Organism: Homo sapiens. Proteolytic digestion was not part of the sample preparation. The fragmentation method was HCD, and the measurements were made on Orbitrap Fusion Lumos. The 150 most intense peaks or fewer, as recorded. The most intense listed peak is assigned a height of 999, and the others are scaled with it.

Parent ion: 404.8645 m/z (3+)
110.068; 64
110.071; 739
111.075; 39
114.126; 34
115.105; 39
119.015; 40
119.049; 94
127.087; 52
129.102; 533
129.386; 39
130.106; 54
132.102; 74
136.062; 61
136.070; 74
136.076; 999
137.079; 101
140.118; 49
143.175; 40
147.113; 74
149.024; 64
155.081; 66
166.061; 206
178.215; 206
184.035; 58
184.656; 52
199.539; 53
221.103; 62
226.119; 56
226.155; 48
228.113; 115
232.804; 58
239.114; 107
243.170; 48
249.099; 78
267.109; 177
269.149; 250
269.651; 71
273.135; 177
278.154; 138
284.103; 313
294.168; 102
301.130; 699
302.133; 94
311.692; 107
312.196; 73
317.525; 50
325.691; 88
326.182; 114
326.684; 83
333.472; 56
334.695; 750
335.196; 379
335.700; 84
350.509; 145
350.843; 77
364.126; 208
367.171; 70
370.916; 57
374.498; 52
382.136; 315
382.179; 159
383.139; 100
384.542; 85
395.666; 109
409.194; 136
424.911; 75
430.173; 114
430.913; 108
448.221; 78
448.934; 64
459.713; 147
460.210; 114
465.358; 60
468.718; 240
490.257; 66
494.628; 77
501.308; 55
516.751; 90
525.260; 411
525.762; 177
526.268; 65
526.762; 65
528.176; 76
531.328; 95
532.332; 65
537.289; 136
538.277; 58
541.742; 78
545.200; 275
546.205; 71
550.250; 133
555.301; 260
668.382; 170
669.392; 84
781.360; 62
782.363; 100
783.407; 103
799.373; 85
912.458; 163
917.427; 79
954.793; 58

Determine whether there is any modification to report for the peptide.
The answer is no.

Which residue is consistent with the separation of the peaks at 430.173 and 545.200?
The spacing comes out at 115.027. That corresponds to aspartate (D), residue mass 115.027.

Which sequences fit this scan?
YHEDHRDKL
Estimated confidence: secure, 99%

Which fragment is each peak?
132.102  y1
531.328  y4
668.382  y5
334.695  y5^2+
783.407  y6
912.458  y7
525.260  y8^2+
350.509  y8^3+
301.130  b2
430.173  b3
545.200  b4
243.170  y2-NH3
325.691  y5-H2O^2+
326.182  y5-NH3^2+
448.221  y7-NH3^2+
516.751  y8-NH3^2+
273.135  a2
239.114  int(HE-CO)
249.099  int(HE-H2O)
267.109  int(HE)
294.168  int(HR)
364.126  int(HED-H2O)
382.136  int(HED)
409.194  int(DHR)
537.289  int(HRDK)
110.071  Imm-H
136.076  Imm-Y
111.075  Imm-H isotope
137.079  Imm-Y isotope
302.133  b2 isotope
326.684  y5-NH3^2+ isotope
335.196  y5^2+ isotope
335.700  y5^2+ 2nd isotope
350.843  y8^3+ isotope
383.139  int(HED) isotope
525.762  y8^2+ isotope
526.268  y8^2+ 2nd isotope
532.332  y4 isotope
546.205  b4 isotope